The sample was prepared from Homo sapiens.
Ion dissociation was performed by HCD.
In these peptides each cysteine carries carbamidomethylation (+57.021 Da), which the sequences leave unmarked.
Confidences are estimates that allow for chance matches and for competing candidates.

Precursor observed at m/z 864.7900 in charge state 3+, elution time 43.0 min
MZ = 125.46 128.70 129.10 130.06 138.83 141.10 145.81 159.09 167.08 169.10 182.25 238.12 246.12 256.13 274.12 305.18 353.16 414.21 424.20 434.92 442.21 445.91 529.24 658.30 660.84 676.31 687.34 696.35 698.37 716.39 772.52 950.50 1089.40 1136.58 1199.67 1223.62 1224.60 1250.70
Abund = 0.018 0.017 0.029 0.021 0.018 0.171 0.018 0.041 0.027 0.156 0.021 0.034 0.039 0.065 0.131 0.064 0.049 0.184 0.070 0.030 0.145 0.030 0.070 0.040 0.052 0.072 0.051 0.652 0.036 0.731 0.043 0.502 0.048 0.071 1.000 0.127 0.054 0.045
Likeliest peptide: WLLFRSLQ[Deamidated]RAPSWSFPSNLGTK [low, 55%] or WLLFRSLQRAPSWSFPSNLGTK selected as M+1 [very low, 35%]
Either deamidation, or the instrument picked a heavier isotope.
Measured neutral mass: 2591.348 Da
Peak labels for the leading candidate: y1-H2O 129.10 | int. AP-CO 141.10 | imm(W) 159.09 | int. AP 169.10 | int. APS-H2O 238.12 | int. SW-CO 246.12 | int. APS 256.13 | int. SW 274.12 | y3 305.18 | int. APSW 442.21 | y12++ 660.84 | y13-H2O++ 687.34 | y13++ 696.35 | y7 716.39 | y9 950.50 | y10 1136.58 | y11 1223.62